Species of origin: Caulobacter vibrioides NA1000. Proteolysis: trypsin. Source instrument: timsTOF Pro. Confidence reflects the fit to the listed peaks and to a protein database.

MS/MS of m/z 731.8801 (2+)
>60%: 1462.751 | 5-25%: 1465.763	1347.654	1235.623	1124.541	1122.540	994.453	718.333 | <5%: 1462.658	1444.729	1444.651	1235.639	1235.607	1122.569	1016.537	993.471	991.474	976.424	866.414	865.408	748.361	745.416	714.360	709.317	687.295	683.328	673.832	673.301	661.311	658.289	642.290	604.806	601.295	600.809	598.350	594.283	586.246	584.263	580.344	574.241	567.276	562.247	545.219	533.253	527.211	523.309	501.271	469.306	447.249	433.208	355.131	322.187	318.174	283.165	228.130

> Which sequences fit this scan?
VQLKEFGVDENGK (secure)

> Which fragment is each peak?
prec (1462.751); y10 (1122.540); y11 (1235.623); y9 (994.453); y7 (718.333); y5 (562.247); b5 (598.350); y12-NH3++ (673.832); y8 (865.408); b9 (1016.537); b2 (228.130); y9-H2O (976.424); b6 (745.416); y6 (661.311); y3 (318.174); y5-NH3 (545.219); b5-H2O (580.344); y8++ (433.208); b4 (469.306)